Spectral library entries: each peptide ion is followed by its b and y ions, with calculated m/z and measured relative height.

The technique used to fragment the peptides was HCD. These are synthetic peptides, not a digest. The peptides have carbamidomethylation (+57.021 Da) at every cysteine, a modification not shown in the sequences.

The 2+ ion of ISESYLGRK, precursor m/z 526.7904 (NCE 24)
mass: 147.11 height: 13 assignment: y1+
mass: 201.12 height: 29 assignment: b2+
mass: 330.17 height: 3 assignment: b3+
mass: 360.24 height: 25 assignment: y3+
mass: 362.21 height: 7 assignment: y6++
mass: 417.20 height: 8 assignment: b4+
mass: 426.73 height: 45 assignment: y7++
mass: 453.74 height: 2 assignment: b8++
mass: 470.25 height: 100 assignment: y8++
mass: 473.32 height: 30 assignment: y4+
mass: 580.26 height: 3 assignment: b5+
mass: 636.38 height: 30 assignment: y5+
mass: 693.35 height: 6 assignment: b6+
mass: 723.41 height: 53 assignment: y6+
mass: 852.46 height: 56 assignment: y7+
mass: 906.47 height: 12 assignment: b8+
mass: 939.49 height: 56 assignment: y8+

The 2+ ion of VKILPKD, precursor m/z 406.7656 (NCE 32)
mass: 134.04 height: 4 assignment: y1+
mass: 228.17 height: 13 assignment: b2+
mass: 262.14 height: 18 assignment: y2+
mass: 341.25 height: 6 assignment: b3+
mass: 357.23 height: 10 assignment: y6++
mass: 359.19 height: 100 assignment: y3+
mass: 454.34 height: 3 assignment: b4+
mass: 472.28 height: 19 assignment: y4+
mass: 585.36 height: 14 assignment: y5+
mass: 713.46 height: 7 assignment: y6+

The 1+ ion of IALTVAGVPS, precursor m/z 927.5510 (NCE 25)
mass: 203.10 height: 19 assignment: y2+
mass: 298.21 height: 3 assignment: b3+
mass: 399.26 height: 11 assignment: b4+
mass: 430.23 height: 5 assignment: y5+
mass: 498.33 height: 24 assignment: b5+
mass: 529.30 height: 3 assignment: y6+
mass: 569.37 height: 19 assignment: b6+
mass: 626.39 height: 97 assignment: b7+
mass: 725.46 height: 100 assignment: b8+

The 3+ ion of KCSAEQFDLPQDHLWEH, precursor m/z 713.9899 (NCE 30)
mass: 156.08 height: 79 assignment: y1+
mass: 285.12 height: 14 assignment: y2+
mass: 288.63 height: 2 assignment: b5++
mass: 289.13 height: 12 assignment: b2+
mass: 352.66 height: 6 assignment: b6++
mass: 361.17 height: 7 assignment: y5++
mass: 376.16 height: 4 assignment: b3+
mass: 418.69 height: 3 assignment: y6++
mass: 426.19 height: 3 assignment: b7++
mass: 447.20 height: 7 assignment: b4+
mass: 471.20 height: 18 assignment: y3+
mass: 482.72 height: 3 assignment: y7++
mass: 483.70 height: 13 assignment: b8++
mass: 531.24 height: 100 assignment: y8++
mass: 540.24 height: 2 assignment: b9++
mass: 576.24 height: 18 assignment: b5+
mass: 584.28 height: 12 assignment: y4+
mass: 587.79 height: 49 assignment: y9++
mass: 645.30 height: 3 assignment: y10++
mass: 704.30 height: 25 assignment: b6+
mass: 718.83 height: 3 assignment: y11++
mass: 721.34 height: 14 assignment: y5+
mass: 778.84 height: 8 assignment: b13++
mass: 782.86 height: 2 assignment: y12++
mass: 835.39 height: 8 assignment: b14++
mass: 836.37 height: 14 assignment: y6+
mass: 847.38 height: 2 assignment: y13++
mass: 851.37 height: 5 assignment: b7+
mass: 882.90 height: 3 assignment: y14++
mass: 926.42 height: 7 assignment: y15++
mass: 928.43 height: 4 assignment: b15++
mass: 964.43 height: 7 assignment: y7+
mass: 966.40 height: 58 assignment: b8+
mass: 992.95 height: 13 assignment: b16++
mass: 1006.43 height: 9 assignment: y16++
mass: 1061.48 height: 57 assignment: y8+
mass: 1079.48 height: 24 assignment: b9+
mass: 1174.56 height: 6 assignment: y9+
mass: 1289.59 height: 4 assignment: y10+

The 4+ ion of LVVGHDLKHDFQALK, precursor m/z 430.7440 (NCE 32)
mass: 147.11 height: 74 assignment: y1+
mass: 213.16 height: 30 assignment: b2+
mass: 260.20 height: 28 assignment: y2+
mass: 331.23 height: 24 assignment: y3+
mass: 429.73 height: 57 assignment: y7++
mass: 451.24 height: 51 assignment: y11+++
mass: 459.29 height: 8 assignment: y4+
mass: 470.25 height: 76 assignment: y12+++
mass: 493.77 height: 4 assignment: y8++
mass: 503.27 height: 55 assignment: y13+++
mass: 536.29 height: 11 assignment: y14+++
mass: 550.32 height: 14 assignment: y9++
mass: 606.36 height: 34 assignment: y5+
mass: 607.83 height: 31 assignment: y10++
mass: 676.36 height: 22 assignment: y11++
mass: 704.87 height: 100 assignment: y12++
mass: 721.39 height: 50 assignment: y6+
mass: 754.40 height: 16 assignment: y13++
mass: 858.45 height: 46 assignment: y7+
mass: 986.54 height: 12 assignment: y8+
mass: 1099.63 height: 5 assignment: y9+
mass: 1214.65 height: 12 assignment: y10+

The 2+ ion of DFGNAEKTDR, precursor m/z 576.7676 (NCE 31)
mass: 175.12 height: 31 assignment: y1+
mass: 263.10 height: 38 assignment: b2+
mass: 290.15 height: 7 assignment: y2+
mass: 320.12 height: 14 assignment: b3+
mass: 360.19 height: 6 assignment: y6++
mass: 391.19 height: 27 assignment: y3+
mass: 417.21 height: 23 assignment: y7++
mass: 434.17 height: 11 assignment: b4+
mass: 445.72 height: 100 assignment: y8++
mass: 505.20 height: 14 assignment: b5+
mass: 519.25 height: 99 assignment: y9++
mass: 634.25 height: 4 assignment: b6+
mass: 648.33 height: 37 assignment: y5+
mass: 719.37 height: 39 assignment: y6+
mass: 833.41 height: 15 assignment: y7+
mass: 863.39 height: 2 assignment: b8+
mass: 890.43 height: 63 assignment: y8+
mass: 978.42 height: 8 assignment: b9+

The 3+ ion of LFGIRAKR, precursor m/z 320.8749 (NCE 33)
mass: 175.12 height: 54 assignment: y1+
mass: 265.68 height: 2 assignment: y4++
mass: 303.21 height: 5 assignment: y2+
mass: 322.22 height: 3 assignment: y5++
mass: 350.73 height: 65 assignment: y6++
mass: 374.25 height: 21 assignment: y3+
mass: 424.27 height: 100 assignment: y7++

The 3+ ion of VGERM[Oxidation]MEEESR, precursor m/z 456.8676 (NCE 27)
mass: 157.10 height: 4 assignment: b2+
mass: 175.12 height: 1 assignment: y1+
mass: 262.15 height: 9 assignment: y2+
mass: 295.14 height: 1 assignment: b5++
mass: 391.19 height: 6 assignment: y3+
mass: 425.18 height: 3 assignment: b7++
mass: 520.24 height: 16 assignment: y4+
mass: 542.23 height: 4 assignment: y8++
mass: 589.28 height: 2 assignment: b5+
mass: 597.74 height: 3 assignment: b10++
mass: 606.75 height: 14 assignment: y9++
mass: 635.26 height: 100 assignment: y10++
mass: 649.28 height: 6 assignment: y5+
mass: 720.32 height: 2 assignment: b6+
mass: 780.32 height: 1 assignment: y6+

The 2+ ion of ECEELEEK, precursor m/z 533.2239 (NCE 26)
mass: 147.11 height: 27 assignment: y1+
mass: 276.16 height: 53 assignment: y2+
mass: 290.08 height: 18 assignment: b2+
mass: 405.20 height: 68 assignment: y3+
mass: 468.70 height: 18 assignment: y7++
mass: 518.28 height: 70 assignment: y4+
mass: 647.32 height: 61 assignment: y5+
mass: 776.37 height: 100 assignment: y6+
mass: 936.40 height: 4 assignment: y7+

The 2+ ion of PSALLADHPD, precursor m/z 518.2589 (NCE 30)
mass: 185.09 height: 58 assignment: b2+
mass: 231.10 height: 100 assignment: y2+
mass: 256.13 height: 73 assignment: b3+
mass: 368.16 height: 22 assignment: y3+
mass: 369.21 height: 51 assignment: b4+
mass: 482.30 height: 13 assignment: b5+
mass: 483.18 height: 16 assignment: y4+
mass: 553.33 height: 6 assignment: b6+
mass: 554.22 height: 65 assignment: y5+
mass: 667.30 height: 86 assignment: y6+
mass: 780.39 height: 43 assignment: y7+
mass: 805.42 height: 27 assignment: b8+
mass: 851.43 height: 66 assignment: y8+
mass: 938.46 height: 91 assignment: y9+

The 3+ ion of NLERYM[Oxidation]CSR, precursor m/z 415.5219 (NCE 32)
mass: 175.12 height: 40 assignment: y1+
mass: 228.13 height: 3 assignment: b2+
mass: 262.15 height: 27 assignment: y2+
mass: 285.11 height: 5 assignment: y4++
mass: 422.18 height: 53 assignment: y3+
mass: 444.69 height: 65 assignment: y6++
mass: 509.22 height: 100 assignment: y7++
mass: 565.76 height: 25 assignment: y8++
mass: 569.22 height: 8 assignment: y4+
mass: 732.28 height: 8 assignment: y5+

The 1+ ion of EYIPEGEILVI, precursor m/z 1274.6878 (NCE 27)
mass: 231.17 height: 1 assignment: y2+
mass: 293.11 height: 6 assignment: b2+
mass: 406.20 height: 6 assignment: b3+
mass: 632.29 height: 3 assignment: b5+
mass: 689.31 height: 7 assignment: b6+
mass: 818.36 height: 49 assignment: b7+
mass: 869.50 height: 100 assignment: y8+
mass: 931.44 height: 95 assignment: b8+
mass: 982.58 height: 9 assignment: y9+
mass: 1044.52 height: 74 assignment: b9+
mass: 1143.59 height: 69 assignment: b10+

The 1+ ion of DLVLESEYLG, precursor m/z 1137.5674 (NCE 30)
mass: 229.12 height: 39 assignment: b2+
mass: 328.19 height: 100 assignment: b3+
mass: 441.27 height: 35 assignment: b4+
mass: 570.31 height: 24 assignment: b5+
mass: 657.35 height: 9 assignment: b6+
mass: 786.39 height: 9 assignment: b7+
mass: 949.45 height: 7 assignment: b8+